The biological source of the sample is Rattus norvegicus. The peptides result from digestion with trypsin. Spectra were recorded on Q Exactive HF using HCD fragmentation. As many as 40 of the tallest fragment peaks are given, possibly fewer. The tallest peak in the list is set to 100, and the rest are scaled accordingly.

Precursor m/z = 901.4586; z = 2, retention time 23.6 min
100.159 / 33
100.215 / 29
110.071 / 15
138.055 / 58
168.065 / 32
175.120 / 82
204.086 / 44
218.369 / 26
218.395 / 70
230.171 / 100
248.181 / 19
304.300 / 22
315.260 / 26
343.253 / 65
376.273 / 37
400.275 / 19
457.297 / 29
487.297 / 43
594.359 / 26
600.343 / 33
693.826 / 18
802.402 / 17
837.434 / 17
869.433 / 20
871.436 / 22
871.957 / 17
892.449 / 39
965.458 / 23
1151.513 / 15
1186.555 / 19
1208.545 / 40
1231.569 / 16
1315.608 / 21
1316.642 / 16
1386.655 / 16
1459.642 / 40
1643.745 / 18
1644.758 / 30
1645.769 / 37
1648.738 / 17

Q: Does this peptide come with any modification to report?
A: Yes. Modification entry: a TMT 6/10/11-plex tag on the N-terminus.

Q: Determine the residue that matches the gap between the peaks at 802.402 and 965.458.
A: Spacing 163.056 -> tyrosine (Y), residue mass 163.063.

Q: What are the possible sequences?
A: [TMT6plex]-IGGHGGEYGEEALQR
Match confidence: secure, 99%

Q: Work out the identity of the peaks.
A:
- y1, 175.120
- y4, 487.297
- y7, 802.402
- y8, 965.458
- y10, 1151.513
- y11, 1208.545
- y14, 1459.642
- b1, 343.253
- b2, 400.275
- b3, 457.297
- b4, 594.359
- b7, 837.434
- b10, 1186.555
- b11, 1315.608
- b12, 1386.655
- b12^2, 693.826
- a1, 315.260
- prec-H2O^2, 892.449
- immonium H, 110.071
- cleaved tag, 230.171

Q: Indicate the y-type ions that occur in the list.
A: y1, y4, y7, y8, y10, y11 and y14.

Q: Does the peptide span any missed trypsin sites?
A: No.

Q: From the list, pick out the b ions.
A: b1, b2, b3, b4, b7, b10, b11 and b12.